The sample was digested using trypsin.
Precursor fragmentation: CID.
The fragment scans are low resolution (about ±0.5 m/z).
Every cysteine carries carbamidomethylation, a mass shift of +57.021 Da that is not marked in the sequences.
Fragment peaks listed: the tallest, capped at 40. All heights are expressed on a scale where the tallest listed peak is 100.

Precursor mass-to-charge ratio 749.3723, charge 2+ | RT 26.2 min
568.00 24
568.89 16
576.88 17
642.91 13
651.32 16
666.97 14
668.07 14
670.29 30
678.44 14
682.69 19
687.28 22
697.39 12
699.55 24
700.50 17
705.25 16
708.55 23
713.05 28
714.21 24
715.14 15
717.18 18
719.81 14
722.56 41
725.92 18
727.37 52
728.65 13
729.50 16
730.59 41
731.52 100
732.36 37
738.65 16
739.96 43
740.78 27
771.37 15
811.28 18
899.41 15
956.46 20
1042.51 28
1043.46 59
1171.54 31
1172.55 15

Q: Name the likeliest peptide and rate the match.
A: AAAIQSGGDGPANVNR
Confidence: 99%

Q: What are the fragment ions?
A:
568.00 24 ?
568.89 16 ?
576.88 17 ?
642.91 13 y13^2
651.32 16 ?
666.97 14 ?
668.07 14 ?
670.29 30 y6
678.44 14 y14^2
682.69 19 ?
687.28 22 ?
697.39 12 ?
699.55 24 ?
700.50 17 ?
705.25 16 ?
708.55 23 ?
713.05 28 ?
714.21 24 ?
715.14 15 ?
717.18 18 ?
719.81 14 ?
722.56 41 ?
725.92 18 ?
727.37 52 y7
728.65 13 ?
729.50 16 ?
730.59 41 ?
731.52 100 ?
732.36 37 ?
738.65 16 ?
739.96 43 precursor-H2O^2
740.78 27 ?
771.37 15 b9
811.28 18 b10-NH3
899.41 15 y9
956.46 20 y10
1042.51 28 ?
1043.46 59 y11
1171.54 31 y12
1172.55 15 y12 13C

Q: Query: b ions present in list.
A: b9.

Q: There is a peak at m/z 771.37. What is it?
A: At m/z 771.37 the ion is b9, which denotes the first 9 residues (AAAIQSGGD), charge 1+.

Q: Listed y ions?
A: y6, y7, y9, y10, y11, y12, y13 and y14.

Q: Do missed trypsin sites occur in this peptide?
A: Zero.